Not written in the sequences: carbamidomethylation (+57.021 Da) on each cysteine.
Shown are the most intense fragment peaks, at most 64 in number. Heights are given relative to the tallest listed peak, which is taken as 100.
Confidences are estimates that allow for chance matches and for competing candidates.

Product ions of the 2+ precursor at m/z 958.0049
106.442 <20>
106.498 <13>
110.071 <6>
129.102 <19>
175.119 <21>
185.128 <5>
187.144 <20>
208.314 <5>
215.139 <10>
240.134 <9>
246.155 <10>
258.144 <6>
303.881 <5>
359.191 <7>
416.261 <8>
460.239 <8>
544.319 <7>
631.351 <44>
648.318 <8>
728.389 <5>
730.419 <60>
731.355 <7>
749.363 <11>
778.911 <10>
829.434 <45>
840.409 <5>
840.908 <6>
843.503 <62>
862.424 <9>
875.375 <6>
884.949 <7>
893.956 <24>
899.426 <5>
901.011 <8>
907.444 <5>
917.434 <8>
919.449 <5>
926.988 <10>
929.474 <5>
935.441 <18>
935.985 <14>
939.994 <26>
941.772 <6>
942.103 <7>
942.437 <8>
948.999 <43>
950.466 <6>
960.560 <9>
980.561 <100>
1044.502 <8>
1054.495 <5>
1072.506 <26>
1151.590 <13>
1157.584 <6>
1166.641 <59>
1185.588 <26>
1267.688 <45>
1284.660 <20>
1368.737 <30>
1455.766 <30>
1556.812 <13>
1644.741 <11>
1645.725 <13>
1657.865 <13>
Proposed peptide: KETTSTTWHIVSQAVAR - confident, 99%
PTMs: none | Molecular formula: C83H135N25O27 | Precursor error: -0.4 ppm | Share of listed intensity explained: 74% | Protein: Titin (TTN, Q8WZ42) | Protein positions: 26454-26470 | Organism: Homo sapiens | Precursor neutral mass: 1913.995 Da | Order not fixed by the main ion series: A14-V15
Matched peaks: 980.56: y(9); 843.50: y(8); 730.42: y(7); 1166.64: y(10); 1267.69: y(11); 829.43: y(15)^2; 631.35: y(6); 949.00: precursor-H2O^2; 1455.77: y(13); 1368.74: y(12); 1072.51: b(9); 1185.59: b(10); 893.96: y(16)^2; 175.12: y(1); 1284.66: b(11); 935.44: b(8); 1556.81: y(14); 1657.87: y(15); 749.36: b(7); 778.91: y(14)^2; 246.16: y(2); 240.13: b(2)-H2O; 917.43: b(8)-H2O; 648.32: b(6); 1044.50: a(9); 416.26: y(4); 460.24: b(4); 544.32: y(5); 884.95: y(16)-H2O^2; 359.19: b(3); 731.36: b(7)-H2O; 110.07: imm(H); 258.14: b(2); 728.39: y(13)^2; 1054.50: b(9)-H2O

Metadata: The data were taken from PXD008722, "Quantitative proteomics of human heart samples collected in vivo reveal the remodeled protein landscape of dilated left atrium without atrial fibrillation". Organism(s): Homo sapiens. Tissue homogenized, TCA precipitated, reduced/alkylated, Lys-C/trypsin in-solution digest, C18 SepPak desalting, high-pH reversed-phase prefractionation into 12 fractions; nano-LC C18 1 h gradient, Q Exactive HF, positive ESI, data-dependent Top12 HCD. The sample: material: right atrium biopsy; clinical group: mitral valve regurgitation; fraction: 5. Peptides were produced with trypsin as the protease. Fragmentation | HCD.